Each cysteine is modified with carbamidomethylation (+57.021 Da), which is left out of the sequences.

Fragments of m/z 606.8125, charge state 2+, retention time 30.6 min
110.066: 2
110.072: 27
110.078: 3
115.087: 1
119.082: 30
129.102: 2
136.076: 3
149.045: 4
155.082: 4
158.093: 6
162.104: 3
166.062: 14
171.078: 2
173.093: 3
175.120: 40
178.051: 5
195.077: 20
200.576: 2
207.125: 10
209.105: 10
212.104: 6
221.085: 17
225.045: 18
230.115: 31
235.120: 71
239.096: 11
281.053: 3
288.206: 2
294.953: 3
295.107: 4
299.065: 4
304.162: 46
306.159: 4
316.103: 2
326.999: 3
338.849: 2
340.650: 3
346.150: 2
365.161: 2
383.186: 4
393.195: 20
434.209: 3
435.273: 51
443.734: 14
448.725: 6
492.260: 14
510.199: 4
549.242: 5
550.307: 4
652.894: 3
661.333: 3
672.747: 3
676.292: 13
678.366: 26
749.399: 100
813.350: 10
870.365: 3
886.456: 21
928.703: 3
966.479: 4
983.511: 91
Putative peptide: TQPHAQDFLR
Probability: 99%
Other contenders: nothing close
Modified residues: none | Elemental formula: C53H81N17O16 | Theoretical neutral mass: 1211.6047 Da | Intensity explained: 65% | Bond coverage: 8 of 9 | Protein: Malonate--CoA ligase ACSF3, mitochondrial (ACSF3, Q4G176) | Observed mass: 1211.610 Da
Assigned peaks:
- 175.12: y1
- 288.21: y2
- 435.27: y3
- 550.31: y4
- 678.37: y5
- 749.40: y6
- 886.46: y7
- 443.73: y7^2
- 983.51: y8
- 492.26: y8^2
- 230.12: b2
- 158.09: y1-NH3
- 661.33: y5-NH3
- 966.48: y8-NH3
- 212.10: b2-H2O
- 207.13: internal PH-CO
- 209.11: internal HA
- 235.12: internal PH
- 306.16: internal PHA
- 549.24: internal PHAQD
- 110.07: H immonium

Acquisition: The sample was prepared from Homo sapiens. Precursors were fragmented using HCD.